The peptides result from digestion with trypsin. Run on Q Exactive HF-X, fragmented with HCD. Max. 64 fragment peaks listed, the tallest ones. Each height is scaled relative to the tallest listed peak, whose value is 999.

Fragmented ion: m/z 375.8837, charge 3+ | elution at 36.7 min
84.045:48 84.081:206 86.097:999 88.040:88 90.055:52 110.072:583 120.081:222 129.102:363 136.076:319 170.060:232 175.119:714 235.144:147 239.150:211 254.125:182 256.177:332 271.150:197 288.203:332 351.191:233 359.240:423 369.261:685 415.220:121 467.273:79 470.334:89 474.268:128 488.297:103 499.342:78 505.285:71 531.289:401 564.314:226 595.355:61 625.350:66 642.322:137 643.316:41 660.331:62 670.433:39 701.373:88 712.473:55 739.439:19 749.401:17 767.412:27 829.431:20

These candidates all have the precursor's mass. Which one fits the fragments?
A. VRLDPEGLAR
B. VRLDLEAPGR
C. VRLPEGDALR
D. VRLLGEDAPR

Result: C, VRLPEGDALR. A count of matched b and y ions gives 5 for A, 3 for B, 10 for C and 3 for D.

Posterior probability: 99%
Assignments: y1+ at 175.12, y2+ at 288.20, y3+ at 359.24, y4+ at 474.27, y5+ at 531.29, y6+ at 660.33, b2+ at 256.18, b3+ at 369.26, b5+ at 595.36, b7+ at 767.41, y6-H2O+ at 642.32, b2-NH3+ at 239.15, b2-NH3++ at 120.08, b7-H2O+ at 749.40, imm. E-H2O at 84.05, imm. L/I at 86.10, imm. D at 88.04